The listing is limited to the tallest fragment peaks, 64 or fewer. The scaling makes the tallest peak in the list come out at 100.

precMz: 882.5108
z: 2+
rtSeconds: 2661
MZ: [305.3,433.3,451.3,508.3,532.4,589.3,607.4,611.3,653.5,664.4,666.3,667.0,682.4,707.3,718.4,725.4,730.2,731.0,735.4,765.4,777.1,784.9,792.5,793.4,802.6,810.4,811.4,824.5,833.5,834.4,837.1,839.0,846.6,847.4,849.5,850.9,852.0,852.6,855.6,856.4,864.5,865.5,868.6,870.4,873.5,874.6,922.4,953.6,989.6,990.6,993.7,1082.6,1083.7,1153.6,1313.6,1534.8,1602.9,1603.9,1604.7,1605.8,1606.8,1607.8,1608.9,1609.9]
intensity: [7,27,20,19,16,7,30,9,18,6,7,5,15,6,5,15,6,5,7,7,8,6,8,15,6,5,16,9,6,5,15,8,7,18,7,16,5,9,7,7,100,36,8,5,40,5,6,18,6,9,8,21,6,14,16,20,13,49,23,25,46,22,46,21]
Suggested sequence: (tmtpro)-SK(tmtpro)EEAC(cam)K(tmtpro)
Probability correct: 98%
PTMs: a TMTpro tag on the N-terminus, a TMTpro tag on K2, carbamidomethylation on C6 and a TMTpro tag on K7; Monoisotopic mass: 1763.0069 Da; Precursor error: +0.1 ppm; Cleavages seen: 5 of 6; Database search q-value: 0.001; Neutral mass: 1763.007 Da
Fragment ions: y1-18 at 433.3, y1 at 451.3, y2 at 611.3, y3-18 at 664.4, y3 at 682.4, y4-18 at 793.4, y4 at 811.4, b2 at 824.5, p-18(2+) at 873.5, y5-18 at 922.4, b3 at 953.6, b4 at 1082.6, b4+i at 1083.7, b5 at 1153.6, b6 at 1313.6

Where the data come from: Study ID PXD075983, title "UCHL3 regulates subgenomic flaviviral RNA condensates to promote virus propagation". Sample source (organism): Homo sapiens. Experimental condition: strain: HEK293; material: streptavidin pulldown of cell lysate; extract: biotinylated proteins (BASU proximity labelling, streptavidin enrichment); mixed conditions: ZIKV sfRNA-BoxB or control RNA motif, Zika virus or mock infection. Digest: trypsin. The peptide ions were fragmented by CID; the mass spectrometer was Q Exactive HF. The fragment scans are low resolution (about ±0.5 m/z).